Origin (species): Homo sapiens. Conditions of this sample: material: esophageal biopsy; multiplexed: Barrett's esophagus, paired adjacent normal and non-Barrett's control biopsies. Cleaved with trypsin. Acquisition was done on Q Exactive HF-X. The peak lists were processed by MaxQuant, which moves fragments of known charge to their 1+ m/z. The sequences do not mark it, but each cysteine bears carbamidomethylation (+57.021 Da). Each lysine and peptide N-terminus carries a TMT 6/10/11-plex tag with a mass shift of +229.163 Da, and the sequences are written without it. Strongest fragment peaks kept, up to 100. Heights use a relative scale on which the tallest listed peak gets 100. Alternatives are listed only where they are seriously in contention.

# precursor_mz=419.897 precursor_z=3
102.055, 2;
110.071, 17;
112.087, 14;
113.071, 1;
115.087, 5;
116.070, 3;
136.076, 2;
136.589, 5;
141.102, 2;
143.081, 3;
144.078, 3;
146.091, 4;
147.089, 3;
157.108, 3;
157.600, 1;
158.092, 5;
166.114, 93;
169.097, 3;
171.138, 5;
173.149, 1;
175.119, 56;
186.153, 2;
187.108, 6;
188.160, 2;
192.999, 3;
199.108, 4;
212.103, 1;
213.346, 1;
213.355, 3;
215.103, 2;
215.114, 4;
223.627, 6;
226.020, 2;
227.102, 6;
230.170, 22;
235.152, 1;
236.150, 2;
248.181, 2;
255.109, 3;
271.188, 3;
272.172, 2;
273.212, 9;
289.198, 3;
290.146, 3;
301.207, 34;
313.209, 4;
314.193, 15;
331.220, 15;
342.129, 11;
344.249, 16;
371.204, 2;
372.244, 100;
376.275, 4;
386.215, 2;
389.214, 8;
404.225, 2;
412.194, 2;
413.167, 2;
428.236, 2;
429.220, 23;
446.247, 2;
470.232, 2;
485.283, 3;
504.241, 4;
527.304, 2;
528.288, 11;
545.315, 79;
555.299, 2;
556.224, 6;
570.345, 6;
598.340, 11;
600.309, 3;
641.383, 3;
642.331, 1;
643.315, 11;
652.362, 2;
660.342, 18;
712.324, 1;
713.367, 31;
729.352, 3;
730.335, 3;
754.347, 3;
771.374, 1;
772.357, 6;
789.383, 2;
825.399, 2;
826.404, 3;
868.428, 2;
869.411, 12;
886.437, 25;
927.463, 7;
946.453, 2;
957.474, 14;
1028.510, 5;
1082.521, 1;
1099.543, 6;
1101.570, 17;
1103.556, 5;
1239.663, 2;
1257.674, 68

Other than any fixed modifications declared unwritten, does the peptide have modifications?
No, there is none to report.

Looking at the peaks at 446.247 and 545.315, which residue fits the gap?
Gap 99.068: valine (V), residue mass 99.068.

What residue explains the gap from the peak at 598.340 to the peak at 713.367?
A difference of 115.027 is observed; it matches aspartate (D), residue mass 115.027.

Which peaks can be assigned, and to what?
y1 +R 175.119, y2 +R 331.220, y2^2 166.114, y3 +D 446.247, y3^2 223.627, y4 +V 545.315, y5 +D 660.342, y6 +E 789.383, y7 +P 886.437, y8 +A 957.474, b1 +A 301.207, b2 +A 372.244, b4 +PE 598.340, b5 +D 713.367, b7 +VD 927.463, y1-18 157.108, y1-17 158.092, y2-18 313.209, y2-17 314.193, y2-17^2 157.600, y3-18 428.236, y3-17 429.220, y3-17^2 215.114, y4-18 527.304, y4-17 528.288, y5-18 642.331, y5-17 643.315, y6-18 771.374, y6-17 772.357, y7-18 868.428, y7-17 869.411, y8-18^2 470.232, a1 273.212, a2 344.249, a4 570.345, parent 1257.674, internal-AP-28 141.102, internal-AP 169.097, internal-DV-28 187.108, internal-PE-28 199.108, internal-DV 215.103, internal-PE 227.102, internal-PED 342.129, internal-VDR 371.204, internal-APED 413.167, internal-PEDVD 556.224, internal-PEDVDR 712.324, imm. E 102.055, imm. R-17 112.087, intact tag 230.170

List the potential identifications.
* AAPEDVDRR, probability 0.99

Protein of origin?
Dedicator of cytokinesis protein 6 (DOCK6, Q96HP0), residues 210 to 218.

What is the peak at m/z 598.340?
Ion: b4. m/z: 598.340. Corresponds to the first 4 residues (AAPE), charge 1+.

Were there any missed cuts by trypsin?
1 altogether: after R8.